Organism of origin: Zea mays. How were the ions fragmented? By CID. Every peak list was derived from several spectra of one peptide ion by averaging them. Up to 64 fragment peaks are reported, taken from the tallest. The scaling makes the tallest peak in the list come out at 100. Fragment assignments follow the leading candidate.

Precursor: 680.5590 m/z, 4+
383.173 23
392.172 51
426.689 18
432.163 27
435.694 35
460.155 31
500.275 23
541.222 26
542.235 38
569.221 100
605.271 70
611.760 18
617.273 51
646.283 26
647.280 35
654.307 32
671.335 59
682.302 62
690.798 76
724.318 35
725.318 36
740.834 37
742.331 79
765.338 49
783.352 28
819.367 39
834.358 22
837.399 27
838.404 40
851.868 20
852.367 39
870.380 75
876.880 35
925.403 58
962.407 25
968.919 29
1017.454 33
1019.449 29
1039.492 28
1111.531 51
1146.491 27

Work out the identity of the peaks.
[(605.271, "y5"), (742.331, "y6 +H"), (1017.454, "y8 +FQ"), (1146.491, "y9 +E"), (647.280, "y10++ +F"), (690.798, "y11++ +S"), (819.367, "y14++ +GTV"), (876.880, "y15++ +D"), (968.919, "y17++ +SP"), (646.283, "y17+++"), (1019.449, "y18++ +T"), (432.163, "b3 +HMY"), (569.221, "b4 +H"), (682.302, "b5 +L"), (783.352, "b6 +T"), (870.380, "b7 +S"), (435.694, "b7++"), (851.868, "b15++"), (925.403, "b16++ +F"), (617.273, "b16+++"), (765.338, "b6-H2O"), (383.173, "b6-H2O++"), (852.367, "b7-H2O"), (426.689, "b7-H2O++"), (611.760, "b11-H2O++"), (541.222, "a4"), (654.307, "a5"), (542.235, "internal-EFQH")]

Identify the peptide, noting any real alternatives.
1. HMYHLTSPDGTVSFEFQHNVC(cam)GR - high